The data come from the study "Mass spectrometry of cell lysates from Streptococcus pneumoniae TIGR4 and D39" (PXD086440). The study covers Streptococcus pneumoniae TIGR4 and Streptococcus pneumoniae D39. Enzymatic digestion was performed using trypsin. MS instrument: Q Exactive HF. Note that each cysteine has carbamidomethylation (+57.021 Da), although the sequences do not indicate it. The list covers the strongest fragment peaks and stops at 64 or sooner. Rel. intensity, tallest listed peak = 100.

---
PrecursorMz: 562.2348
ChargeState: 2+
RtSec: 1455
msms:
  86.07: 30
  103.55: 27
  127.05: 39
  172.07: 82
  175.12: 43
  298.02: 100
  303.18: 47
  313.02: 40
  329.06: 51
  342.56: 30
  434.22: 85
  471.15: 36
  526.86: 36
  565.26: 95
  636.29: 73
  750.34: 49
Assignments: 172.07 [b2], 175.12 [y1], 434.22 [y3], 471.15 [b5-NH3], 565.26 [y4], 636.29 [y5], 750.34 [y6]
Best match: GNSDNAMMQR
P(correct): 99%
Elemental formula: C41H70N16O17S2
Backbone bonds with an ion: 6 of 9
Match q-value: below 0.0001
Protein: Threonine--tRNA ligase (thrS, Q04JD7)
Protein positions: 207-216
Neutral mass: 1122.455 Da
Residues the ladder does not order: G1-N2, S3-D4, M8-Q9